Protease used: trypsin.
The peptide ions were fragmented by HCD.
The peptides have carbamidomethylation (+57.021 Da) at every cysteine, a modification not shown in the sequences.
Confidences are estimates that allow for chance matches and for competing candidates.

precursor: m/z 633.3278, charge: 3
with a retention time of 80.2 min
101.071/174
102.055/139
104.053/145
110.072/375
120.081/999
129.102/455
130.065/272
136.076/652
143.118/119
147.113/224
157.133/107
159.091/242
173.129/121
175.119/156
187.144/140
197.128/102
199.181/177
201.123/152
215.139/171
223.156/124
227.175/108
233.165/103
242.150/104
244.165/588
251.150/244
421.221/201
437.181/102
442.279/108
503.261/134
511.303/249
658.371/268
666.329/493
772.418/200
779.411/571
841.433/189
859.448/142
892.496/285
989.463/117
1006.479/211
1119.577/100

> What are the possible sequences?
HLFLFNSM[Oxidation]ILYCVPK
Reliability: 99%
Other possibilities: nothing close

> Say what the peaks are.
104.053 imm M | 110.072 imm H | 120.081 imm F | 129.102 y1-H2O+ | 136.076 imm Y | 147.113 y1+ | 197.128 int VP | 199.181 int IL-CO | 223.156 a2+ | 227.175 int IL | 244.165 y2+ | 251.150 b2+ | 421.221 b7-H2O++ | 503.261 y4+ | 511.303 b4+ | 658.371 b5+ | 666.329 y5+ | 772.418 b6+ | 779.411 y6+ | 841.433 b7-H2O+ | 859.448 b7+ | 892.496 y7+ | 989.463 b8-NH3+ | 1006.479 b8+

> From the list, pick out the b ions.
b2, b4, b5, b6, b7 and b8.

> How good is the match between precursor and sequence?
The computed m/z is 633.3283; the error is therefore -0.8 ppm.